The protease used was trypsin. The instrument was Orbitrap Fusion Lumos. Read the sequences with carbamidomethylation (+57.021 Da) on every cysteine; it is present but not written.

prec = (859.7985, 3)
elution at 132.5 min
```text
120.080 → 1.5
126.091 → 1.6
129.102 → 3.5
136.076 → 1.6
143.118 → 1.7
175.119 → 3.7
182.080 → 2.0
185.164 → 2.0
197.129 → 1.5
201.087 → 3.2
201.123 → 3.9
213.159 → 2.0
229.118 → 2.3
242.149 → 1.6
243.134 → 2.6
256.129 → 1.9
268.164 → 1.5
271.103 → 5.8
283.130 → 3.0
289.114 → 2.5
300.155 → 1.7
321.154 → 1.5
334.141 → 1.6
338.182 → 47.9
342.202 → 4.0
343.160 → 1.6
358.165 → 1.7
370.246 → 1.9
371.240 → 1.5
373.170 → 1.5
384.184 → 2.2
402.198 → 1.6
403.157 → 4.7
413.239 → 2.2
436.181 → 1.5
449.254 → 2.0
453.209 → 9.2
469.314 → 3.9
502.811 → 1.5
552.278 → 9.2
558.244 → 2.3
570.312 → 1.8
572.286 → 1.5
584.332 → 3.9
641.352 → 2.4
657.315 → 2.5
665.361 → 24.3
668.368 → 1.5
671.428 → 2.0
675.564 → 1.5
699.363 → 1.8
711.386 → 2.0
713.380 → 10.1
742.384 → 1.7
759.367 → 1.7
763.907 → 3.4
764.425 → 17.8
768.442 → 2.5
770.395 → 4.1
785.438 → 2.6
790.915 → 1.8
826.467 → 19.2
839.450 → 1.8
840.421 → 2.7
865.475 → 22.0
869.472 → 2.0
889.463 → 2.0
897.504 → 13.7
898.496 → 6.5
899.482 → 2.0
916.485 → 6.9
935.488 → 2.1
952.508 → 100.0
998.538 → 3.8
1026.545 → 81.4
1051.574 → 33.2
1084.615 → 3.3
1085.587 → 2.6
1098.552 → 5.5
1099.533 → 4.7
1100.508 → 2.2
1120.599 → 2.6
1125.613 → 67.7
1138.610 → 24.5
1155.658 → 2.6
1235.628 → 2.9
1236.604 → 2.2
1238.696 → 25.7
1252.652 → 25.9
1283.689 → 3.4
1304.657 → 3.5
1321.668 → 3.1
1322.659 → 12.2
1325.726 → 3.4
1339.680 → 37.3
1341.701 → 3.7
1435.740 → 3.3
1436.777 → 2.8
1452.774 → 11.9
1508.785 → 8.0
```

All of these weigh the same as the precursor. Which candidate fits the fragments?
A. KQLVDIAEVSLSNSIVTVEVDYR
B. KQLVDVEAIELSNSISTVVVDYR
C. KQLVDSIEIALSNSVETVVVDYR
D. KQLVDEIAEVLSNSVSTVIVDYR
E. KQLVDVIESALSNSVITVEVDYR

Chosen: D (KQLVDEIAEVLSNSVSTVIVDYR). Matches among the b and y ions: 10 for A, 18 for B, 8 for C, 26 for D and 9 for E.

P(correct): 99%
Peaks accounted for:
ion	m/z
y1	175.119
y2	338.182
y3	453.209
y4	552.278
y5	665.361
y6	764.425
y7	865.475
y8	952.508
y9	1051.574
y10	1138.610
y11	1252.652
y12	1339.680
y13	1452.774
b3	370.246
b4	469.314
b5	584.332
b6	713.380
b7	826.467
b8	897.504
b8++	449.254
b9	1026.545
b10	1125.613
b11	1238.696
b12	1325.726
b14++	763.907
b21++	1120.599
y2-NH3	321.154
y3-NH3	436.181
y8-NH3	935.488
y11-NH3	1235.628
y12-H2O	1321.668
y12-NH3	1322.659
y13-NH3	1435.740
b2-H2O++	120.080
b13-H2O++	711.386
b14-H2O	1508.785
int. LV-CO	185.164
int. AE	201.087
int. LS	201.123
int. LV	213.159
int. EV	229.118
int. QL	242.149
int. EI	243.134
int. SNS-H2O	271.103
int. SNS	289.114
int. AEV	300.155
int. EVL	342.202
int. LSNS	402.198
int. IAEV	413.239
imm Y	136.076